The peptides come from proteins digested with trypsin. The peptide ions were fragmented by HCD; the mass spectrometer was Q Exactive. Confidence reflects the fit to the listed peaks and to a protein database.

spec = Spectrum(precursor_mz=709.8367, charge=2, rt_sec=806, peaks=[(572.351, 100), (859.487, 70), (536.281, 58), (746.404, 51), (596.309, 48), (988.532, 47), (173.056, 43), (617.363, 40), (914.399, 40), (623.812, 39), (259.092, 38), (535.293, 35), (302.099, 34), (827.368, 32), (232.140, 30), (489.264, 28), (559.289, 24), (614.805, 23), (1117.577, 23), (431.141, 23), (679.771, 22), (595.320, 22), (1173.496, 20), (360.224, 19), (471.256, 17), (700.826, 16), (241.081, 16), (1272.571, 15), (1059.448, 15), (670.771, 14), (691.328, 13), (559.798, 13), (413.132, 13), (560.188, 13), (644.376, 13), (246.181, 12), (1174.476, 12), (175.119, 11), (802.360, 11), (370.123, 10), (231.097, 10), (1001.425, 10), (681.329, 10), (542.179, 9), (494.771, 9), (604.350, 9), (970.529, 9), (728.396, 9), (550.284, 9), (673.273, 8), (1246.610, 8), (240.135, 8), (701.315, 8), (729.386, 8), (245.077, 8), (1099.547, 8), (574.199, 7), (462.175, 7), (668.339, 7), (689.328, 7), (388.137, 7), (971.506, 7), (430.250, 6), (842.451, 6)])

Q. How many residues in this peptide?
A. A total of 12 residues.

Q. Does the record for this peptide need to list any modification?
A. No modification to report.

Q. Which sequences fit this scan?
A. GDEEELEKENVK (prob. 99%)

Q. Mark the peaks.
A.
859.487	y7
746.404	y6
988.532	y8
173.056	b2
617.363	y5
623.812	y10²⁺
259.092	int EE
302.099	b3
489.264	y4
559.289	y9²⁺
614.805	y10-H2O²⁺
1117.577	y9
431.141	b4
1173.496	b10
360.224	y3
471.256	y4-H2O
700.826	prec-H2O²⁺
241.081	int EE-H2O
1272.571	b11
1059.448	b9
413.132	b4-H2O
560.188	b5
246.181	y2
370.123	int EEE-H2O
231.097	int EE-CO
681.329	y11²⁺
542.179	b5-H2O
494.771	y8²⁺
970.529	y8-H2O
728.396	y6-H2O
550.284	y9-H2O²⁺
673.273	b6
1246.610	y10
701.315	prec-NH3²⁺
729.386	y6-NH3
245.077	int DE
388.137	int EEE
971.506	y8-NH3
430.250	y7²⁺

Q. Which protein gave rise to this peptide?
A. Oxygen-evolving enhancer protein 1, chloroplastic (LOC104212390, A0A1U7UV67, Nicotiana sylvestris), residues 265 to 276 (shared; other genes: 11).